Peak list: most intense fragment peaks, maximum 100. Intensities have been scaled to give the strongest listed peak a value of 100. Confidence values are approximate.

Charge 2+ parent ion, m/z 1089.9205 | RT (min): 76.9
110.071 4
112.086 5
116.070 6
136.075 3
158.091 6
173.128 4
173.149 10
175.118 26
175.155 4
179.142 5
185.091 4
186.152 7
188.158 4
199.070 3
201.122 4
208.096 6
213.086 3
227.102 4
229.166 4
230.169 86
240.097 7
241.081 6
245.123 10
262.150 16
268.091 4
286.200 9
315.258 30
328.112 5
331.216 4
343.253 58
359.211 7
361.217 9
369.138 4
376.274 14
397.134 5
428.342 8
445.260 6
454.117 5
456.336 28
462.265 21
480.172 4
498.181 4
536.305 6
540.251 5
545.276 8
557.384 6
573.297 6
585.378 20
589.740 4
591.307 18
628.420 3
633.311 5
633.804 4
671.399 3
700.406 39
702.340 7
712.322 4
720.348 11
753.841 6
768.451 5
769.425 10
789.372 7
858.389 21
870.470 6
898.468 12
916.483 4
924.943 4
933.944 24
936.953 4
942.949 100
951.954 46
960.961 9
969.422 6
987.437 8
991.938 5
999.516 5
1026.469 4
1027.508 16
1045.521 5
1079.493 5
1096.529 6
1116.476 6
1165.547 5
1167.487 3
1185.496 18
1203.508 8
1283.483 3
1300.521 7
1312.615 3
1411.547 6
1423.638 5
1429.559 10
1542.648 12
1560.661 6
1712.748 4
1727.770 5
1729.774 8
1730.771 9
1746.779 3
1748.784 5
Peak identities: 112.086 = imm(R-NH3); 158.091 = y(1)-NH3+; 175.118 = y(1)+; 230.169 = tag ion; 245.123 = y(2)-NH3+; 262.150 = y(2)+; 315.258 = a(1)+; 343.253 = b(1)+; 361.217 = y(3)+; 428.342 = a(2)+; 456.336 = b(2)+; 462.265 = y(4)+; 557.384 = a(3)+; 573.297 = y(5)-H2O+; 585.378 = b(3)+; 591.307 = y(5)+; 700.406 = b(4)+; 702.340 = y(6)-H2O+; 720.348 = y(6)+; 769.425 = b(5)-H3PO4+; 789.372 = y(7)-H3PO4+; 898.468 = b(6)-H3PO4+; 1027.508 = b(7)-H3PO4+
Rank 1: (tmt)-LLEDS(ph)EES(ph)S(ph)EETVSR [probable]
Modifications: a TMT 6/10/11-plex tag on the N-terminus, phosphorylation on S5, phosphorylation on S8 and phosphorylation on S9; Elemental formula: C76[13C]4H135N19[15N]O44P3; Theoretical neutral mass: 2177.8258 Da; Error: +0.3 ppm; Backbone bonds with an ion: 10 of 14; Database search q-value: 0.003; Protein's organism: Homo sapiens

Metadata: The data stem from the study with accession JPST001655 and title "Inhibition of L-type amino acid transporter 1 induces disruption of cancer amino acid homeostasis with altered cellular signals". Source organism: Homo sapiens. The sample: material: biliary tract cancer cells; strain: KKU-100; time: 15 min; extract: Fe(III)-IMAC phosphopeptide enrichment. The enzyme used for digestion was trypsin. Acquisition was done on Q Exactive.